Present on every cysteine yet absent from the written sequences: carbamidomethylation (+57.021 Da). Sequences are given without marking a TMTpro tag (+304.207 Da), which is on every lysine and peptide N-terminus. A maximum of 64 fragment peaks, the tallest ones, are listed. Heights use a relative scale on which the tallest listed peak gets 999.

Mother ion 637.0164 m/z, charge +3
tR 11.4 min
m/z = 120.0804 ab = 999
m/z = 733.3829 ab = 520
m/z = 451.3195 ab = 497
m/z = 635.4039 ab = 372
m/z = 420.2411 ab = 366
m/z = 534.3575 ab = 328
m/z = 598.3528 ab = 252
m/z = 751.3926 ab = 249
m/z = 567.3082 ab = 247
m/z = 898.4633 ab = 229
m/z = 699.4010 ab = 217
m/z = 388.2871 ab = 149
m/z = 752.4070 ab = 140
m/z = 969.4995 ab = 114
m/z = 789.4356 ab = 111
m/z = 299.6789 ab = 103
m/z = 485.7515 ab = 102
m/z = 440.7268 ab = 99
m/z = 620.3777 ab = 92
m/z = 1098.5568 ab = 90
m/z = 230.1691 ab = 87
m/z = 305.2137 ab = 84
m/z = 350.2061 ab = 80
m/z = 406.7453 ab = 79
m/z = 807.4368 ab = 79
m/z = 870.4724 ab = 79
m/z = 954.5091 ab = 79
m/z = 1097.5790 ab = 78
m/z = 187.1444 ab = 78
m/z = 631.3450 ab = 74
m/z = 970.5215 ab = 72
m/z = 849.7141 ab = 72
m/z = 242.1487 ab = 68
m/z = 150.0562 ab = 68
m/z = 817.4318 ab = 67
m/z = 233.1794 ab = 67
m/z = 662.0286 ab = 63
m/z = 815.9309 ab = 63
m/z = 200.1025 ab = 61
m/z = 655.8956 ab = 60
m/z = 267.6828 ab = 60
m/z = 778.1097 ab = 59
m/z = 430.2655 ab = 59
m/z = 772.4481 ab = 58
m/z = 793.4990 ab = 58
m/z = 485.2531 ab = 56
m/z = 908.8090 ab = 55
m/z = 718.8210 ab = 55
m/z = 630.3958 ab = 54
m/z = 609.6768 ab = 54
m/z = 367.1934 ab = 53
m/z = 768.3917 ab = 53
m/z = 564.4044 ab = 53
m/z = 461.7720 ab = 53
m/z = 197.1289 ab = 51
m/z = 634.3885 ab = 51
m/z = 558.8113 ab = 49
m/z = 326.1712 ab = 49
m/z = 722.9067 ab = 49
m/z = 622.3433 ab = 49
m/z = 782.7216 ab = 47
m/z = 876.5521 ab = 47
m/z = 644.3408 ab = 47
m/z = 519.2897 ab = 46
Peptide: DFPSFAQLTM[+15.9949]K
Estimated confidence: 99%
PTMs: oxidation on M10
Precursor error: -2.0 ppm
Share of listed intensity explained: 65%
Bond coverage: 9 of 10
From protein: Diphosphomevalonate decarboxylase (MVD, P53602)
Protein's organism: Homo sapiens
Precursor neutral mass: 1908.027 Da
Fragment matches: 120.0804 is imm. F | 200.1025 is internal-AQ | 242.1487 is internal-QL | 267.6828 is y2-CH4SO++ | 299.6789 is y2++ | 305.2137 is whole tag | 350.2061 is y3++ | 406.7453 is y4++ | 420.2411 is b1+ | 451.3195 is y1+ | 461.7720 is y5-H2O++ | 534.3575 is y2-CH4SO+ | 567.3082 is b2+ | 598.3528 is y2+ | 631.3450 is precursor-NH3+++ | 635.4039 is y3-CH4SO+ | 644.3408 is internal-PSFAQL | 699.4010 is y3+ | 733.3829 is b4-H2O+ | 751.3926 is b4+ | 870.4724 is a5+ | 898.4633 is b5+ | 969.4995 is b6+

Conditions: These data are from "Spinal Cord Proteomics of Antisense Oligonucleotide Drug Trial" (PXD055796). The sample comes from Homo sapiens. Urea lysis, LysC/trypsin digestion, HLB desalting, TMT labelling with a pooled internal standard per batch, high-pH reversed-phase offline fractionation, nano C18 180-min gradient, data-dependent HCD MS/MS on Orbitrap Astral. The sample: run type: fraction series; material: spinal cord tissue; extract: high-pH reversed-phase peptide fraction; fraction: 24. Enzymatic digestion was performed using trypsin. Fragment spectra were generated by HCD and measured on Orbitrap Astral.